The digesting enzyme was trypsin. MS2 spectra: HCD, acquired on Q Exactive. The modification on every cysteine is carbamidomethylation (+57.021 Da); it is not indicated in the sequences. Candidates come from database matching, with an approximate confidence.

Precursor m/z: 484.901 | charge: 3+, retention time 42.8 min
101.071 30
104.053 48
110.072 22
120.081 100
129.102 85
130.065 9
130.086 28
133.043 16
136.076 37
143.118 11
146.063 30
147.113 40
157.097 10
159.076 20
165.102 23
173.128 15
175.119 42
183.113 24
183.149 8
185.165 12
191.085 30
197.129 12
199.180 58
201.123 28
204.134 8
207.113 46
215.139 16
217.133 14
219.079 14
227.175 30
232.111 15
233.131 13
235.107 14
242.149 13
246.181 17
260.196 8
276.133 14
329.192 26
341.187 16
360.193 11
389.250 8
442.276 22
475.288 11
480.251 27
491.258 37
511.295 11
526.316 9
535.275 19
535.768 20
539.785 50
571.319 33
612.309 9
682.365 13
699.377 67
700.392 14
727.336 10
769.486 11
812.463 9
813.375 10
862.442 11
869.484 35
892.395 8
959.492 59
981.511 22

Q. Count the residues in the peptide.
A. Its length is 12 residues.

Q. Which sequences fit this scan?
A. MSFQPYSHSQLK [high, 99%]

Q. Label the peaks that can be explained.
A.
147.113  y1
260.196  y2
475.288  y4
699.377  y6
862.442  y7
959.492  y8
480.251  y8^2+
219.079  b2
129.102  y1-H2O
130.086  y1-NH3
341.187  y6-H2O^2+
535.275  y9-H2O^2+
535.768  y9-NH3^2+
191.085  a2
101.071  imm. Q
104.053  imm. M
110.072  imm. H
120.081  imm. F
136.076  imm. Y

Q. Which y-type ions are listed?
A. y1, y2, y4, y6, y7 and y8.

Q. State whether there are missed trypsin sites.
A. Zero missed sites.

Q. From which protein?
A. Origin recognition complex subunit 1 (Orc1, Q9Z1N2), residues 655 to 666.

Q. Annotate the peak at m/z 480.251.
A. Assignment for m/z 480.251: y8^2+, i.e. the last 8 residues (PYSHSQLK), charge 2+.